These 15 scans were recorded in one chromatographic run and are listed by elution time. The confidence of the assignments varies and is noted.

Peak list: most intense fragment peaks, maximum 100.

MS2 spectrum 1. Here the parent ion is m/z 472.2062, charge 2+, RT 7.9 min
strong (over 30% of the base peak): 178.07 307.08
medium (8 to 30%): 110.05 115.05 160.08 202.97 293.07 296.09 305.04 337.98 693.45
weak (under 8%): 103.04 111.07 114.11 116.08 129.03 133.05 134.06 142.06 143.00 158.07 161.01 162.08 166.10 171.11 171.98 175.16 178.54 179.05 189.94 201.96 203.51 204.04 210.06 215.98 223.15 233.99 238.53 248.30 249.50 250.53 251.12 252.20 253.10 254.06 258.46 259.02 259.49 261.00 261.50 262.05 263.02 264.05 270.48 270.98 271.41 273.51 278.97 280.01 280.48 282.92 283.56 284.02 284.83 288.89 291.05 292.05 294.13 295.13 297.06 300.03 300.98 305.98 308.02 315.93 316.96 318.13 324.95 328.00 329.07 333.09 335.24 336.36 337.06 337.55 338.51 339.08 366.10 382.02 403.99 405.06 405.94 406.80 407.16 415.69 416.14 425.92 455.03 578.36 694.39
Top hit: LHDNEC[Carbamidomethyl]R
Probability correct: 0.25
Fragment annotation:
Imm-H 110.05
b2 251.12
b5++ 305.04
y2 335.24
a3 or y5-H2O++ 337.98
b3 366.10
y4 578.36
y5 693.45
y5 M+1 694.39

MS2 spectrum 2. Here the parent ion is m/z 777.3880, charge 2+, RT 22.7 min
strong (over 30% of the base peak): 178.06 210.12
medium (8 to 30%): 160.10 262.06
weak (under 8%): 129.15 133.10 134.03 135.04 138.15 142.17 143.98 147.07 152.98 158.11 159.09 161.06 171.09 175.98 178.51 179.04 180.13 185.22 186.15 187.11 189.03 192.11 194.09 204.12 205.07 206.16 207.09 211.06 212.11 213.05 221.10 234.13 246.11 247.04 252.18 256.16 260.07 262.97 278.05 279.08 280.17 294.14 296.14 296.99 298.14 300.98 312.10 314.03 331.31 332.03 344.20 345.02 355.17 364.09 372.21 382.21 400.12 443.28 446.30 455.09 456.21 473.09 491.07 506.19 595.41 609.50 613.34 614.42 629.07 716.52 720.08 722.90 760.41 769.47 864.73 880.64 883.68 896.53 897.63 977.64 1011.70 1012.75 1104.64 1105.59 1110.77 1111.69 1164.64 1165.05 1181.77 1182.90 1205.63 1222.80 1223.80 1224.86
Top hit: GENAAVN[Deamidated]QRPANPSK
Probability correct: 0.60
Close rivals: GENAAVNQRPANPSK selected as M+1 (0.05)
The extra dalton could be deamidation or an isotope peak.
Fragment annotation under the best match:
y1-H2O 129.15
a2 159.09
b2 187.11
y3 331.31
a4 344.20
b4-NH3 355.17
y6-H2O 595.41
y6 613.34
y6 M+1 614.42
y7 769.47
y8 897.63
y9 1012.75
y10 1111.69

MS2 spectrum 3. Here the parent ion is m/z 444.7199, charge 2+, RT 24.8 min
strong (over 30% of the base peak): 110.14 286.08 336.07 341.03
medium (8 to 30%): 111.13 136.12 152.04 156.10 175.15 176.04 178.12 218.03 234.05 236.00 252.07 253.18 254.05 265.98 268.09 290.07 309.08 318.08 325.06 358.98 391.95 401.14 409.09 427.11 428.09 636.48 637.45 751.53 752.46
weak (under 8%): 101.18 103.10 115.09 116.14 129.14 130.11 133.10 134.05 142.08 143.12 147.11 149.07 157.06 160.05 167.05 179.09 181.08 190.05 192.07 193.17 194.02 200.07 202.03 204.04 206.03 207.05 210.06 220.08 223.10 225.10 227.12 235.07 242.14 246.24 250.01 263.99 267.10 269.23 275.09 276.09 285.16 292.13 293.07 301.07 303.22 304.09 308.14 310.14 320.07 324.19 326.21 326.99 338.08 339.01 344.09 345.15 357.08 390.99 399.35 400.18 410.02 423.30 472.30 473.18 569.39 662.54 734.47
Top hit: HN[Deamidated]GYLQR
Probability correct: 0.90
Mods: deamidation on N2; Intensity explained: 11%; Cleavages seen: 4 of 6
Fragment annotation:
Imm-Y 136.12
y1 175.15
a2 225.10
b3-H2O 292.13
y2 303.22
y5 636.48
y5 M+1 637.45
y6 751.53
y6 M+1 752.46

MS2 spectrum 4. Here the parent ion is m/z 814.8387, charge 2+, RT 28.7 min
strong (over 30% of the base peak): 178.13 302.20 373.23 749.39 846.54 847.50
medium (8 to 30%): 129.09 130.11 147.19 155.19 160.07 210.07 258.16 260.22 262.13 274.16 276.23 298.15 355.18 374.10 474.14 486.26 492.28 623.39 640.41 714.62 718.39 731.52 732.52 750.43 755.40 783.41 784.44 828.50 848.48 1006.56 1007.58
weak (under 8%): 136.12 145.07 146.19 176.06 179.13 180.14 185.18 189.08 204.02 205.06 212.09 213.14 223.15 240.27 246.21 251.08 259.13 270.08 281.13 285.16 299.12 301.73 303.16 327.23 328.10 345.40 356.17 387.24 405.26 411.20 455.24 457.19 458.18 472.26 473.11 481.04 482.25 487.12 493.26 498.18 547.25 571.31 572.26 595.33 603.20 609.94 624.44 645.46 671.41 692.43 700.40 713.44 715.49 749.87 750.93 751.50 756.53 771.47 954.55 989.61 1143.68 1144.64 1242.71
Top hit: [Carbamidomethyl]-DEAIHC[Carbamidomethyl]PPC[Carbamidomethyl]SEEK
Probability correct: 0.45
Close rivals: DE[Carbamidomethyl]AIHC[Carbamidomethyl]PPC[Carbamidomethyl]SEEK (0.15); D[Carbamidomethyl]EAIHC[Carbamidomethyl]PPC[Carbamidomethyl]SEEK (0.10)
Too few site-determining ions to place the modification firmly.
Fragment annotation under the best match:
a1 145.07
y1 147.19
y2-H2O 258.16
a2 274.16
y2 276.23
b2 302.20
b3-H2O 355.18
b3-H2O M+1 356.17
b3 373.23
b3 M+1 374.10
y3-H2O 387.24
y3 405.26
b4 486.26
b4 M+1 487.12
y4 492.28
y4 M+1 493.26
a5 595.33
b5 623.39
b5 M+1 624.44
y6 749.39
a6 755.40
b6 783.41
b6 M+1 784.44
y7-H2O 828.50
y7 846.54
y7 M+1 847.50
y8 1006.56
y8 M+1 1007.58
y9 1143.68
y9 M+1 1144.64

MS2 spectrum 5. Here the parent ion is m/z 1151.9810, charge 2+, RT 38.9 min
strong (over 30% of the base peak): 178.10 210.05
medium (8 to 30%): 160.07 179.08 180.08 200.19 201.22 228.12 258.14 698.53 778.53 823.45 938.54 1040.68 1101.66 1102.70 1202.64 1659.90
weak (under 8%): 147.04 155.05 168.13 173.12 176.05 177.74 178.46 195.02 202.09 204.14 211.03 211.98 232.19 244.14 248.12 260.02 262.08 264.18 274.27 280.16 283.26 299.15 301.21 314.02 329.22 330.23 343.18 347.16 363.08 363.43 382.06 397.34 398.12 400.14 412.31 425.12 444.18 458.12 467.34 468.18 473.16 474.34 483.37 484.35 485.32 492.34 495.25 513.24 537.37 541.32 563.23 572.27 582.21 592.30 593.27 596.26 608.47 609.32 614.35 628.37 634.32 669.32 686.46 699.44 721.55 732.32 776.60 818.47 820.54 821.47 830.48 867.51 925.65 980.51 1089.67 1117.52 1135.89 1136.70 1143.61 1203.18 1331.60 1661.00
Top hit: SIGASNNPC[Carbamidomethyl]AETYC[Carbamidomethyl]GSAAESEK
Probability correct: 0.99
Mods: carbamidomethylation on C9 and carbamidomethylation on C14; Intensity explained: 19%; Cleavages seen: 11 of 21
Fragment annotation:
b2 201.22
b3 258.14
b4 329.22
y3 363.43
y4 492.34
y6 634.32
y7 721.55
y8 778.53
y15++ 830.48
y9 938.54
y10 or b11 1101.66
y11 or b12 1202.64
y12 1331.60
y15 1659.90
y15 M+1 1661.00

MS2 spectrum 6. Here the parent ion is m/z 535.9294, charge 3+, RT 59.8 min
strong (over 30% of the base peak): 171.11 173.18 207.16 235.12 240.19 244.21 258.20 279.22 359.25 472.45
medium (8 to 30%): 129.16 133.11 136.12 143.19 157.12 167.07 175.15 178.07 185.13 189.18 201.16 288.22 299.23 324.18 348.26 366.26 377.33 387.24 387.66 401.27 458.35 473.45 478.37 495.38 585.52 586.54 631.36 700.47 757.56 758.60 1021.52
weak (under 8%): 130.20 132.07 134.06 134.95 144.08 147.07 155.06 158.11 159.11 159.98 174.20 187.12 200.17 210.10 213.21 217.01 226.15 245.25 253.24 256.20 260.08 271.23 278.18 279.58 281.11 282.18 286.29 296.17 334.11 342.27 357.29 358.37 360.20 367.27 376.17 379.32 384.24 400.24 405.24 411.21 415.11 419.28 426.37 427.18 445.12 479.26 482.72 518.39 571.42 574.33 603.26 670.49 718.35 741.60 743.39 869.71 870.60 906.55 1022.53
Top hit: YSH[Carbamidomethyl]EGSMGDIALLR
Probability correct: 0.45
Close rivals: [Carbamidomethyl]-YSHEGSMGDIALLR (0.25)
Too few site-determining ions to place the modification firmly.
Fragment annotation under the best match:
Imm-Y 136.12
y1-H2O 157.12
y1 175.15
y3++ 201.16
y2-NH3 271.23
y2 288.22
y7++ 379.32
y3-NH3 384.24
y3 401.27
b3-H2O 427.18
y4 472.45
y4 M+1 473.45
b4 574.33
y5 585.52
b5 631.36
y6 700.47
b6 718.35
y7 757.56
y7 M+1 758.60
b9 1021.52
b9 M+1 1022.53

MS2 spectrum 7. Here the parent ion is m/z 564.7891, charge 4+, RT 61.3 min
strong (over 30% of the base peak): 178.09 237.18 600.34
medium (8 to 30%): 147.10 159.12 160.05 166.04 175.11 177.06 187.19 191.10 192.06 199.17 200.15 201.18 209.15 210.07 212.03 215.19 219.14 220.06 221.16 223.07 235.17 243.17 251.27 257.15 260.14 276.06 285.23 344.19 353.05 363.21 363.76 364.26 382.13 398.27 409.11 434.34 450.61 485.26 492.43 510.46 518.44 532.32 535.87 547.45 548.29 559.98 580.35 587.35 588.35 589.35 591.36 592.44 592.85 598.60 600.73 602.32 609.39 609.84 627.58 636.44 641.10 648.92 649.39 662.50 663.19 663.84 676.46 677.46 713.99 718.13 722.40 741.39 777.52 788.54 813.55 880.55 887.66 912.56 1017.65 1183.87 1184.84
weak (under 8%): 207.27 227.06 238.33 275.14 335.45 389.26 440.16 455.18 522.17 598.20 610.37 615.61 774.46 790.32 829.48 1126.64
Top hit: unidentified

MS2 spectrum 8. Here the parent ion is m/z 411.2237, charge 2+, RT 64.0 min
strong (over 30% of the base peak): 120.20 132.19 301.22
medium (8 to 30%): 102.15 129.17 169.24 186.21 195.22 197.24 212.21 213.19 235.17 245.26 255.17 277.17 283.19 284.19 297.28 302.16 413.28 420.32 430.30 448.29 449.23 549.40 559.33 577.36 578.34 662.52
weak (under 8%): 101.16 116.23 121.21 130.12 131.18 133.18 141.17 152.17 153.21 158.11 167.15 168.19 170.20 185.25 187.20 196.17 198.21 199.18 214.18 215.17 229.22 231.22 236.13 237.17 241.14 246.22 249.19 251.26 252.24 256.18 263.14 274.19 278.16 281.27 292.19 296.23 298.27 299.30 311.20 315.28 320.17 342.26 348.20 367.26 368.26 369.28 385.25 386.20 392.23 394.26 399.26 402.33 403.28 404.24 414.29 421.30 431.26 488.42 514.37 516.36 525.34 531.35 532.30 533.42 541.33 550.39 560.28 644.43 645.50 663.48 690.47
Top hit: KGDFELL
Probability correct: 0.95
Mods: none; Intensity explained: 40%; Cleavages seen: 5 of 6
Fragment annotation:
a1 101.16
Imm-F 120.20
y1 132.19
b2-H2O 168.19
b2-NH3 169.24
b2 186.21
y2 245.26
b3-H2O 283.19
b3 301.22
a4 420.32
b4-H2O 430.30
b4 448.29
b5-H2O 559.33
b5 577.36
b5 M+1 578.34
b6 690.47

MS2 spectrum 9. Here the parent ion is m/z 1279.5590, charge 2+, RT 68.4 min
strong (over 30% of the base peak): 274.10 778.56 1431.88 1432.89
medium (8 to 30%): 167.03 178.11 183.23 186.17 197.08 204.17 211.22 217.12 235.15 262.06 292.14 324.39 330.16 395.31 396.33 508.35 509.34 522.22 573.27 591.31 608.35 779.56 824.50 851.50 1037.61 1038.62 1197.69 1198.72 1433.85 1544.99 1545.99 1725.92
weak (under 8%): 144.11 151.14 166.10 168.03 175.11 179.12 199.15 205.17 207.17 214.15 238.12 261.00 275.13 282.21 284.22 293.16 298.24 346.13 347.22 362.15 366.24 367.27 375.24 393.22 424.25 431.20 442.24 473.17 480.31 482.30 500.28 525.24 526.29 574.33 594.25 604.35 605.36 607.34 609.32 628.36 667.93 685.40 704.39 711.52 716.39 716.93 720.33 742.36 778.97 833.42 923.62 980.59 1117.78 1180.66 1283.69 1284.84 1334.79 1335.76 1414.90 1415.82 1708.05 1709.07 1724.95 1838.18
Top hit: SEIC[Carbamidomethyl]TMEYLPHC[Carbamidomethyl]GSDGIVYGNR
Probability correct: 0.50
Close rivals: SEIC[Carbamidomethyl]TMEYIPHC[Carbamidomethyl]GSDGIVYGNR (0.50)
The sequence fits with Ile and with Leu.
Fragment annotation under the best match:
y1 175.11
b2-H2O 199.15
b2 217.12
b3 330.16
y3 346.13
y4 509.34
b5-H2O 573.27
b5 591.31
y5 608.35
y5 M+1 609.32
y12++ 667.93
y13++ 716.39
y7 778.56
b7-H2O 833.42
b7 851.50
y9 980.59
y10 1037.61
y10 M+1 1038.62
y11-NH3 1180.66
y11 1197.69
y11 M+1 1198.72
y12 1334.79
y12 M+1 1335.76
y13 1431.88
y13 M+1 1432.89
y14 1544.99
y14 M+1 1545.99
y15 1708.05
y15 M+1 1709.07

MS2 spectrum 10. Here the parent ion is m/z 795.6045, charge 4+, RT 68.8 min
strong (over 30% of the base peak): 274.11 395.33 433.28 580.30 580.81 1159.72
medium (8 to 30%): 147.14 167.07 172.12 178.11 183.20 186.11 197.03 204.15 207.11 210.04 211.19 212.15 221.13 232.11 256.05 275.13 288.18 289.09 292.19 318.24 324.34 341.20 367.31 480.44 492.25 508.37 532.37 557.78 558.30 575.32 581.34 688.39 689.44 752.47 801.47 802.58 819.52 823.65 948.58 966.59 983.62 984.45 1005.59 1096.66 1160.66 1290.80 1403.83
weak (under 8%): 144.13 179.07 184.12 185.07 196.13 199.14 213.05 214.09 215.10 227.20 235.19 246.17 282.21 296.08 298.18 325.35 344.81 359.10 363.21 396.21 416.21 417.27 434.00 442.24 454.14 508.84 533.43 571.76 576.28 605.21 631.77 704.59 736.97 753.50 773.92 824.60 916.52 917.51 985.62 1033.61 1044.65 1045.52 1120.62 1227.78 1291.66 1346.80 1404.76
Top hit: unidentified

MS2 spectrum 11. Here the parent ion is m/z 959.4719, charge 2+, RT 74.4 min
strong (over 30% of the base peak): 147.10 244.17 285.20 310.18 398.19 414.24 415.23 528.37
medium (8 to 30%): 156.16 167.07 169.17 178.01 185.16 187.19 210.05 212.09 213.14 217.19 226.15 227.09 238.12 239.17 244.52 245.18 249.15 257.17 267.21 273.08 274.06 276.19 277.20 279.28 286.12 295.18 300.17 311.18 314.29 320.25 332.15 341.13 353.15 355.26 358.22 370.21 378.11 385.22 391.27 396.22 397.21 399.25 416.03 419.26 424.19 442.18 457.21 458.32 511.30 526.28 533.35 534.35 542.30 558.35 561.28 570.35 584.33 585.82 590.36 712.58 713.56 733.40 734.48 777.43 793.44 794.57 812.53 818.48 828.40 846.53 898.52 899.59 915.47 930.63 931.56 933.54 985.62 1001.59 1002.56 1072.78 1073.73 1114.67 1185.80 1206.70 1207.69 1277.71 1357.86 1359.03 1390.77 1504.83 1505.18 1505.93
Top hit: FEHFGDLSSADAILGNPK
Probability correct: 0.99
Mods: none; Intensity explained: 41%; Cleavages seen: 13 of 17
Fragment annotation:
y1 147.10
y2 244.17
a2 249.15
b2 277.20
y3 358.22
b3-H2O 396.22
y4-NH3 398.19
b3 414.24
y5 528.37
a4 533.35
b4 561.28
a5 590.36
y7 712.58
y7 M+1 713.56
b6 733.40
a7 818.48
b7-H2O 828.40
b7 846.53
y9 898.52
b8-H2O 915.47
b8 933.54
y10 985.62
y12 1185.80
b11 1206.70
b11 M+1 1207.69
b12 1277.71
y14 1357.86
b13 1390.77
y15 1504.83

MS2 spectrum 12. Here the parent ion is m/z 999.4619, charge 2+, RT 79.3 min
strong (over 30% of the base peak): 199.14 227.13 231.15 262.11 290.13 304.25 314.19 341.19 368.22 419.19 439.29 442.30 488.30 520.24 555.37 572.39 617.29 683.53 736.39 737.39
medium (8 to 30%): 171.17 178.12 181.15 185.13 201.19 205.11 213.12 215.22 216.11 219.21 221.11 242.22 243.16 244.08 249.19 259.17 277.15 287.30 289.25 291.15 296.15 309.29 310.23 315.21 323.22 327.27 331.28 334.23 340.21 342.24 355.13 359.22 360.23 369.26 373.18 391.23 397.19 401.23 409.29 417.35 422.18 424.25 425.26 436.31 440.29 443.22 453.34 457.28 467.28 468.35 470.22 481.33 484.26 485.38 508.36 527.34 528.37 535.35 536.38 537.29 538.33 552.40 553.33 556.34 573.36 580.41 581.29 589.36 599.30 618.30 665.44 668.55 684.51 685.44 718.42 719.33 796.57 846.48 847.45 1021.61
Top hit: YGFVLPESQIQPTC[Carbamidomethyl]EET
Probability correct: 0.99
Mods: carbamidomethylation on C14; Intensity explained: 17%; Cleavages seen: 8 of 16
Fragment annotation:
b2 221.11
y2 249.19
a3 340.21
b3 368.22
b3 M+1 369.26
b4 467.28
y4 538.33
a5 552.40
b5 580.41
y6 736.39
y6 M+1 737.39
b9 1021.61

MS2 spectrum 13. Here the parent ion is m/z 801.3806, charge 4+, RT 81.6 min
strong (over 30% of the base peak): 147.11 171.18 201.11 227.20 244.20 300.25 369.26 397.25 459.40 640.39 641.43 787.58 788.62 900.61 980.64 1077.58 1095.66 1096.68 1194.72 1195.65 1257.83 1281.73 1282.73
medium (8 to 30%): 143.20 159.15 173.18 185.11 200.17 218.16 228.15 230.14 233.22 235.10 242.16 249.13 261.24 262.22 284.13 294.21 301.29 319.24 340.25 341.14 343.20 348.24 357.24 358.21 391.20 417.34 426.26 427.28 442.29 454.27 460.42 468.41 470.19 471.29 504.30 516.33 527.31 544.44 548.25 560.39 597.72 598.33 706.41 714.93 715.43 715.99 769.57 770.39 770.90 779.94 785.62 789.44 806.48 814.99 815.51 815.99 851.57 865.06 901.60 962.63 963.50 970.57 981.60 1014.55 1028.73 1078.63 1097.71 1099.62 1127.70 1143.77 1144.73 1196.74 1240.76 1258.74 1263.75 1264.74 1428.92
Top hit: no peptide assigned

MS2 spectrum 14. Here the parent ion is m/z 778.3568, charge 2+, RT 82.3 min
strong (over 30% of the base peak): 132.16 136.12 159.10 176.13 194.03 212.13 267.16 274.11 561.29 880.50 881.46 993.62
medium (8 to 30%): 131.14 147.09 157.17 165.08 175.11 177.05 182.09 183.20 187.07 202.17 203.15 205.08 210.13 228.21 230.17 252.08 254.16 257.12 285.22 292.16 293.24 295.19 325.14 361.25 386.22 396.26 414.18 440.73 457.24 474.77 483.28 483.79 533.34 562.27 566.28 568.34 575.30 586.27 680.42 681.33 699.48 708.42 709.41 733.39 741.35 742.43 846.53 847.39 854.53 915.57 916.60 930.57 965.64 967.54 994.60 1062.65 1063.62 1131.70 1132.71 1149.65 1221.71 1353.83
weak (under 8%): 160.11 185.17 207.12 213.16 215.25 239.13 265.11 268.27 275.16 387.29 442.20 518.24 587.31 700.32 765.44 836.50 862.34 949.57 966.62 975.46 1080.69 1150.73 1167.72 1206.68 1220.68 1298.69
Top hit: FFEHFGDLSSADAI
Probability correct: 0.99
Mods: none; Intensity explained: 31%; Cleavages seen: 10 of 13
Fragment annotation:
y1 132.16
y2-H2O 185.17
y2 203.15
a2 267.16
b2 295.19
a3 396.26
a4 533.34
b4 561.29
b4 M+1 562.27
a5 680.42
b5 708.42
b5 M+1 709.41
b6 765.44
b7-H2O 862.34
b7 880.50
b7 M+1 881.46
b8-H2O 975.46
b8 993.62
b9 1080.69
b10-H2O 1149.65
b10-H2O M+1 1150.73
b10 1167.72
b11-H2O 1220.68

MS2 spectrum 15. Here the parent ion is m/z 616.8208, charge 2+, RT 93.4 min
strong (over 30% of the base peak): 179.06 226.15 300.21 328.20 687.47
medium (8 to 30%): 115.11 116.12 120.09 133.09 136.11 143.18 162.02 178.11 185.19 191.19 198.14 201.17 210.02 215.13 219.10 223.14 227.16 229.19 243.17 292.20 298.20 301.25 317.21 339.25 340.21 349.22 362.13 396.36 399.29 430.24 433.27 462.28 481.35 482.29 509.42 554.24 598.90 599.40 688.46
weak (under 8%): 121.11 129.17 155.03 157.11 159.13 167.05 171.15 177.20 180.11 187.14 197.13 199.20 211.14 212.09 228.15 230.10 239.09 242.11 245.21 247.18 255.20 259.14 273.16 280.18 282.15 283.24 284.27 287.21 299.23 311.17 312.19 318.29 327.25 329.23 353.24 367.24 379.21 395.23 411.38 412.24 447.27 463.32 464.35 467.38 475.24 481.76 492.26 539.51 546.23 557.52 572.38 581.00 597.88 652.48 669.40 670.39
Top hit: VDIAFPQLGLC[Carbamidomethyl]
Probability correct: 0.99
Mods: carbamidomethylation on C11; Intensity explained: 32%; Cleavages seen: 8 of 10
Fragment annotation:
Imm-F 120.09
y1 179.06
a2 187.14
b2-H2O 197.13
b2 215.13
y2 292.20
a3 300.21
b3 328.20
y3 349.22
b4 399.29
y4 462.28
y4 M+1 463.32
b5 546.23
y6-NH3 670.39
y6 687.47
y6 M+1 688.46

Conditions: Enzymatic digestion was performed using trypsin. MS2 fragmentation method: HCD. Fragment tolerance: 0.5 m/z.